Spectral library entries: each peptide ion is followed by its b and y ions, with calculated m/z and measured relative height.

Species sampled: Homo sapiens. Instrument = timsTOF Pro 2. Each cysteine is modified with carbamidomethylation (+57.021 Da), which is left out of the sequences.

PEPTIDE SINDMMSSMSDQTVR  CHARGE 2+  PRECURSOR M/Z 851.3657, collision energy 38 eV
315.166,100 (b3)
430.193,66 (b4)
503.294,70 (y4)
561.234,81 (b5)
618.321,70 (y5)
692.274,81 (b6)
705.353,92 (y6)
779.306,62 (b7)
836.393,70 (y7)
923.425,80 (y8)
997.379,58 (b9)
1010.457,65 (y9)
1141.498,51 (y10)
1272.538,58 (y11)

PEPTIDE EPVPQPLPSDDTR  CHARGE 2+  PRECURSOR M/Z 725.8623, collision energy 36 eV
227.103,41 (b2)
423.224,100 (b4)
803.389,44 (y7)
900.442,33 (y8)
1125.553,72 (y10)

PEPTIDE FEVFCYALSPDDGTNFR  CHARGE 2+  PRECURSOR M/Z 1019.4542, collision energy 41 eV
277.118,78 (b2)
376.187,95 (b3)
436.230,83 (y3)
523.255,92 (b4)
537.278,61 (y4)
594.299,95 (y5)
709.326,77 (y6)
824.353,58 (y7)
846.349,100 (b6)
917.386,61 (b7)
921.406,83 (y8)
1008.438,92 (y9)
1030.470,94 (b8)
1117.502,72 (b9)
1121.522,31 (y10)
1192.559,52 (y11)
1355.623,66 (y12)
1515.653,48 (y13)

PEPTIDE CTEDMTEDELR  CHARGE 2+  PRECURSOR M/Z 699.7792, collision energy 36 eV
262.086,80 (b2)
417.246,50 (y3)
506.155,100 (b4)
532.273,44 (y4)
637.196,66 (b5)
661.315,27 (y5)
762.363,80 (y6)
867.286,59 (b7)
893.403,57 (y7)
1008.430,11 (y8)
1137.473,76 (y9)
1238.521,38 (y10)

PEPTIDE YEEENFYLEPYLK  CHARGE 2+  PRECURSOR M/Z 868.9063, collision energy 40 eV
260.197,10 (y2)
293.113,33 (b2)
422.156,50 (b3)
423.260,13 (y3)
520.313,100 (y4)
551.198,25 (b4)
649.356,22 (y5)
665.241,23 (b5)
762.440,54 (y6)
812.310,6 (b6)
925.503,36 (y7)
975.373,6 (b7)
1072.571,12 (y8)
1088.457,7 (b8)
1186.614,8 (y9)
1217.500,7 (b9)
1314.552,7 (b10)
1315.657,5 (y10)
1444.699,9 (y11)
1573.742,3 (y12)

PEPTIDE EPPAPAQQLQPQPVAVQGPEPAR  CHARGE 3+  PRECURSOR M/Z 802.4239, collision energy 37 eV
395.193,55 (b4)
560.809,39 (y11^2+)
569.304,56 (y5)
626.326,100 (y6)
673.365,72 (y13^2+)
754.384,42 (y7)
932.484,60 (b9)
1060.542,24 (b10)
1120.611,49 (y11)
1285.654,23 (b12)

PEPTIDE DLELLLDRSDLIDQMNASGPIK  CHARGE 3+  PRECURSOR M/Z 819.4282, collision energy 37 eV
229.118,63 (b2)
357.250,40 (y3)
358.161,58 (b3)
409.215,47 (y8^2+)
414.271,22 (y4)
471.245,100 (b4)
473.245,38 (y9^2+)
501.303,27 (y5)
528.290,17 (b9^2+)
572.340,23 (y6)
584.329,11 (b5)
585.804,42 (b10^2+)
642.346,45 (b11^2+)
643.842,97 (y12^2+)
686.383,68 (y7)
697.413,30 (b6)
701.356,22 (y13^2+)
817.424,22 (y8)
822.922,54 (y15^2+)
880.436,55 (y16^2+)
936.978,44 (y17^2+)
942.972,17 (b16^2+)
945.482,48 (y9)
968.541,15 (b8)
978.491,45 (b17^2+)
993.520,6 (y18^2+)
1050.062,40 (y19^2+)
1050.518,42 (b19^2+)
1055.573,19 (b9)
1060.509,64 (y10)
1114.583,32 (y20^2+)
1170.600,40 (b10)
1173.593,56 (y11)
1283.684,23 (b11)
1286.677,13 (y12)
1396.768,16 (b12)

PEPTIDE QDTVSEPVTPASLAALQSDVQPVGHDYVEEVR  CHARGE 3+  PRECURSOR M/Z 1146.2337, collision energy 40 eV
345.140,100 (b3)
444.209,77 (b4)
531.241,69 (b5)
660.284,86 (b6)
821.397,35 (y14^2+)
957.452,28 (b9)
1021.003,91 (y18^2+)
1056.521,57 (y19^2+)
1113.063,80 (y20^2+)
1125.542,59 (b11)
1240.624,45 (y23^2+)
1291.148,47 (y24^2+)
1299.633,32 (y11)
1389.209,73 (y26^2+)
1453.730,74 (y27^2+)
1497.246,35 (y28^2+)

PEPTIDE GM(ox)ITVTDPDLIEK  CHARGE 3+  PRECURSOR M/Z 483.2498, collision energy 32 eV
415.219,100 (y7^2+)
518.264,68 (b5)
714.403,50 (y6)
829.430,50 (y7)
831.392,87 (b8)
930.478,64 (y8)

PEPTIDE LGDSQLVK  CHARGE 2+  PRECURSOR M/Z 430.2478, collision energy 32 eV
246.181,35 (y2)
286.140,41 (b3)
359.265,47 (y3)
501.230,9 (b5)
574.356,100 (y5)
689.383,15 (y6)
746.404,27 (y7)